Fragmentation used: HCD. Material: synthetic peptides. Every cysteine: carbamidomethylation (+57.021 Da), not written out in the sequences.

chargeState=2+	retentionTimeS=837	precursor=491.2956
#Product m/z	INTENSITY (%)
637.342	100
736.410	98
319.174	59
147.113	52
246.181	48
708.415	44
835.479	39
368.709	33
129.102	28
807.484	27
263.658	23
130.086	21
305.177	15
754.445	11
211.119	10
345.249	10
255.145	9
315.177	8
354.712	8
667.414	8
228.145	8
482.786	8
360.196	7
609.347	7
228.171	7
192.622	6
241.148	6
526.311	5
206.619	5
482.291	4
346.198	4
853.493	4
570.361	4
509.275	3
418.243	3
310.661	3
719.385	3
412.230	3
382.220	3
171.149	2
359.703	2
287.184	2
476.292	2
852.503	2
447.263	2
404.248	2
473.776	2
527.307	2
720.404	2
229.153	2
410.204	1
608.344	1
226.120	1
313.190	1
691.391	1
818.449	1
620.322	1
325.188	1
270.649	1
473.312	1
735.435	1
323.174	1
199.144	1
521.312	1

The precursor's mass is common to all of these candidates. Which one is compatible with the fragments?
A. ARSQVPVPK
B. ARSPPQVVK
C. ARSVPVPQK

ARSPPQVVK (B). Count the b and y ions that match: 7 for A, 18 for B and 7 for C.

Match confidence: 99%
Assignments:
| m/z | ion |
|---|---|
| 147.113 | y1+ |
| 246.181 | y2+ |
| 345.249 | y3+ |
| 473.312 | y4+ |
| 570.361 | y5+ |
| 667.414 | y6+ |
| 754.445 | y7+ |
| 228.145 | b2+ |
| 315.177 | b3+ |
| 412.230 | b4+ |
| 206.619 | b4++ |
| 255.145 | b5++ |
| 637.342 | b6+ |
| 319.174 | b6++ |
| 736.410 | b7+ |
| 368.709 | b7++ |
| 835.479 | b8+ |
| 418.243 | b8++ |
| 129.102 | y1-H2O+ |
| 130.086 | y1-NH3+ |
| 228.171 | y2-H2O+ |
| 229.153 | y2-NH3+ |
| 447.263 | y8-NH3++ |
| 211.119 | b2-NH3+ |
| 310.661 | b6-NH3++ |
| 719.385 | b7-NH3+ |
| 359.703 | b7-H2O++ |
| 360.196 | b7-NH3++ |
| 818.449 | b8-NH3+ |
| 287.184 | a3+ |
| 609.347 | a6+ |
| 708.415 | a7+ |
| 807.484 | a8+ |
| 482.291 | prec-H2O++ |
| 482.786 | prec-NH3++ |
| 171.149 | int. VV-CO |
| 199.144 | int. VV |
| 226.120 | int. PQ |
| 325.188 | int. PQV |
| 410.204 | int. SPPQ |
| 521.312 | int. PPQVV |